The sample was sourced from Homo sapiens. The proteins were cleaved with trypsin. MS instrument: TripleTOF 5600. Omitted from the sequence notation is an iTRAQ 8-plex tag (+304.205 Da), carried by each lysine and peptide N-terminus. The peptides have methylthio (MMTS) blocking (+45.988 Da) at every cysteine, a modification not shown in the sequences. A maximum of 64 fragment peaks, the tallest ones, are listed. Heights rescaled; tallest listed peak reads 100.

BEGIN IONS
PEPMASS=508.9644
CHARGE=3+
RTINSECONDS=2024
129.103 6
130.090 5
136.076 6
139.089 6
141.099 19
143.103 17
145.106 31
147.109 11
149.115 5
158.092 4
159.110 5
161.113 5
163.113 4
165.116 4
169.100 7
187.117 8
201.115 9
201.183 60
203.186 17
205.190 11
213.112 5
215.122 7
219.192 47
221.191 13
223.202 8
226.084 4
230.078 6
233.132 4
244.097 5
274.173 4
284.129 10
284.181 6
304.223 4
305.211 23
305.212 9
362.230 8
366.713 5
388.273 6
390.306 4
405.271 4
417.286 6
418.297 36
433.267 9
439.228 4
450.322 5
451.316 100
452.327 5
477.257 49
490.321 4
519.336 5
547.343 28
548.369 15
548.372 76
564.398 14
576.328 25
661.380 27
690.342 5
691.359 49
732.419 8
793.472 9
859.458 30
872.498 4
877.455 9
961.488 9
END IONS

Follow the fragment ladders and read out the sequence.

Given a precursor m/z of 508.9644 and a charge of 3+, the neutral mass equals 1523.871 Da.

Starting from water plus a proton (19.018), the y series reads from the C-terminus:
y1 451.316: +432.298 = K(+304.21)
y2 564.398: +113.082 = L/I
y 793.472: +229.074 = maybe D + N; order not shown
The last y ion falls 731.41 short of MH+, which corresponds to a gap, not read here

Here is the b series, read from the N-terminus and starting from a proton (1.007):
b1 418.297: +417.290 = L/I with the terminal +304.21
b2 547.343: +129.046 = E
b3 661.380: +114.037 = N
b4 732.419: +71.039 = A
b 961.488: +229.069 = maybe D + N; order not shown
Between the last b ion and the whole peptide (MH+ - H2O): 545.38 = maybe K(+304.21) + L/I; order not shown

These singly charged ions give only part of the sequence: LENA[229.069 Da]LK. Mass does not tell L from I, so L stands for either.

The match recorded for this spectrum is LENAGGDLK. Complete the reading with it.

229.069 Da is GGD, whose residues add up to 229.070.
Total: 1523.877 Da calculated, 1523.871 Da from the precursor.

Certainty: 0.99
Marked peaks:
| m/z | ion |
|---|---|
| 451.32 | y1 |
| 564.40 | y2 |
| 793.47 | y5 |
| 418.30 | b1 |
| 547.34 | b2 |
| 661.38 | b3 |
| 732.42 | b4 |
| 961.49 | b7 |
| 390.31 | a1 |
| 519.34 | a2 |
| 230.08 | GGD internal |
| 305.21 | whole tag |